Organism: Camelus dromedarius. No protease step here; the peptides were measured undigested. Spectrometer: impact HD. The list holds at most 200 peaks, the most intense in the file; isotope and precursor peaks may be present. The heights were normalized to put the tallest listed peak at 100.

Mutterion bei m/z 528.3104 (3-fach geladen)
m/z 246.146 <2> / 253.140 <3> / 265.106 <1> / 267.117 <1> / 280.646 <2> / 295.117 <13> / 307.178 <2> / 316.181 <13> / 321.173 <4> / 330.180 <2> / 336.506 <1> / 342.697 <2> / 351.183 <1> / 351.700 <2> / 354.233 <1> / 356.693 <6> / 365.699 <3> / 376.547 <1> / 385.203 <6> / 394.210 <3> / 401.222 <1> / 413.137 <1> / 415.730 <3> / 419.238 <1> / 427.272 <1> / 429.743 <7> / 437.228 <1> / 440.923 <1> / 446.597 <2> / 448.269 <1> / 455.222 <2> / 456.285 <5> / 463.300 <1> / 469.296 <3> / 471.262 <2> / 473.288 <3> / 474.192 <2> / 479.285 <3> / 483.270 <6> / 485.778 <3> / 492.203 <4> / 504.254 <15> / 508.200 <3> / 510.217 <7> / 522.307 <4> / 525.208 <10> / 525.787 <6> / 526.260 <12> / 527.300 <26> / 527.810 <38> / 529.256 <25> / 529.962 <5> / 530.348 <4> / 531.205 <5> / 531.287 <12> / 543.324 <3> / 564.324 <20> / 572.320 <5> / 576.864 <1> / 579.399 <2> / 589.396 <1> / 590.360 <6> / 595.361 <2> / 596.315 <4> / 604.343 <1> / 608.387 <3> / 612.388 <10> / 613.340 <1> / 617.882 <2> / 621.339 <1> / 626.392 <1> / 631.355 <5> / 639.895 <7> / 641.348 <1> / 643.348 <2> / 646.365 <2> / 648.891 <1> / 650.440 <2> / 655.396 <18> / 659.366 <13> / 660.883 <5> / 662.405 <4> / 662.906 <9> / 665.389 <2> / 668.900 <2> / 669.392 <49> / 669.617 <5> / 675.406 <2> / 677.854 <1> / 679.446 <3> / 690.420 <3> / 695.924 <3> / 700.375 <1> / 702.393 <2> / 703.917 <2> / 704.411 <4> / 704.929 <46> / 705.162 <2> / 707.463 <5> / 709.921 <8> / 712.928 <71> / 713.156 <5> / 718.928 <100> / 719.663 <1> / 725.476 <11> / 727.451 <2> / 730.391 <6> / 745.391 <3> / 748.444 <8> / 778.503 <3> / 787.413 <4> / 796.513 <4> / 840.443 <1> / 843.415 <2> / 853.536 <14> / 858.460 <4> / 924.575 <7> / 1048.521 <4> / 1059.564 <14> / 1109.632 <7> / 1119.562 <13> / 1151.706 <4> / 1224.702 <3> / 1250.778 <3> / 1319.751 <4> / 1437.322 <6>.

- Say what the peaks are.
  246.146: y2
456.285: y4
612.388: y5
725.476: y6
796.513: y7
853.536: y8
427.272: y8^2+
924.575: y9
662.405: y13^2+
712.928: y14^2+
748.444: y15^2+
280.646: b6^2+
330.180: b7^2+
730.391: b8
365.699: b8^2+
787.413: b9
394.210: b9^2+
858.460: b10
564.324: b12^2+
1224.702: b13
669.392: b14^2+
718.928: b15^2+
595.361: y5-NH3
703.917: y14-H2O^2+
704.411: y14-NH3^2+
641.348: b7-H2O
321.173: b7-H2O^2+
356.693: b8-H2O^2+
385.203: b9-H2O^2+
840.443: b10-H2O
1109.632: b12-H2O
604.343: b13-NH3^2+
660.883: b14-NH3^2+
709.921: b15-H2O^2+
702.393: a8
522.307: parent-H2O^3+

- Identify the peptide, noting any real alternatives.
  SATSRGVAGALRPLVQ [high, 99%]

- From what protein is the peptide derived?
  Cytochrome b-c1 complex subunit Rieske, mitochondrial (Cadr_000011449, A0A5N4DV04), residues 16 to 31.

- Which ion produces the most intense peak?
  The signal at m/z 718.928 is annotated b15^2+: the first 15 residues (SATSRGVAGALRPLV), charge 2+.

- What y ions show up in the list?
  y2, y4, y5, y6, y7, y8, y9, y13, y14 and y15.